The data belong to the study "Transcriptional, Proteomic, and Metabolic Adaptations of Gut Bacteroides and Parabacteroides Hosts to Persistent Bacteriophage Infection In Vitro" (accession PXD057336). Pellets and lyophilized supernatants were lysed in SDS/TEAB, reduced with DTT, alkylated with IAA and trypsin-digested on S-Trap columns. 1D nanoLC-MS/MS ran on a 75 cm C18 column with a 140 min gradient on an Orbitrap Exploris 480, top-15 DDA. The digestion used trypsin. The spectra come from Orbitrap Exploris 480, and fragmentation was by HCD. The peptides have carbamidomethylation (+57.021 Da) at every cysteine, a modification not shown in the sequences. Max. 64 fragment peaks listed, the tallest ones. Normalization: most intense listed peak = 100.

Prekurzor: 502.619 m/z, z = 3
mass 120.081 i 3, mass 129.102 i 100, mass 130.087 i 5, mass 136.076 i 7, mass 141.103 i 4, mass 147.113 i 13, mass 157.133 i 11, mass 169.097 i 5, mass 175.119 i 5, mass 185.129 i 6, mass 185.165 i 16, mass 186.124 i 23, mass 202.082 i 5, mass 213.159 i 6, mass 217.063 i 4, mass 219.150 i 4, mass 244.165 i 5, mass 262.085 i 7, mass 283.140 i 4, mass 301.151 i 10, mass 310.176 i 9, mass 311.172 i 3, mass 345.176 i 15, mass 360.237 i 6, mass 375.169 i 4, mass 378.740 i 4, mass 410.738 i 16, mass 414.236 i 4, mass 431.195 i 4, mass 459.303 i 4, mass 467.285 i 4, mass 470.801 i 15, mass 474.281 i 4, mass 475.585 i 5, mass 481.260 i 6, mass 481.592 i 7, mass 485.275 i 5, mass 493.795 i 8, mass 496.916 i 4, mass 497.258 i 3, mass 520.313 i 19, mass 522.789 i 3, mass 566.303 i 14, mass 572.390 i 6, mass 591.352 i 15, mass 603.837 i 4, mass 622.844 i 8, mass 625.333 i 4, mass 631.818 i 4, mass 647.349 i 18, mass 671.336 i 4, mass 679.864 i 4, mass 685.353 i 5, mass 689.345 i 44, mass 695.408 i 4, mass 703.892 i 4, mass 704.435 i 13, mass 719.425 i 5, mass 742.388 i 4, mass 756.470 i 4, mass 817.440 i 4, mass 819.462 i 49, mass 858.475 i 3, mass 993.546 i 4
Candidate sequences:
- VLSGGVDANALHKPK (confidence 0.90)
PTMs: none
Formula: C66H112N20O20
Theoretical neutral mass: 1504.8362 Da
Share of listed intensity explained: 30%
Backbone bonds with an ion: 7 of 14
Order not shown by the fragments: D7-K13
Explained peaks:
129.102 → y1-18
130.087 → y1-17
147.113 → y1
185.165 → a2
213.159 → b2
244.165 → y2
414.236 → b5
603.837 → y12^2+
622.844 → b13-18^2+
647.349 → y13^2+
703.892 → y14^2+
993.546 → y9
Probable co-eluting peptide: GKDIAPLYK (2+, m/z 502.79): b2 186.124, b3 301.151, y2 310.176, b5 485.275, y4 520.313, y5 591.352, b7 695.408, y6 704.435, y7 819.462, b8 858.475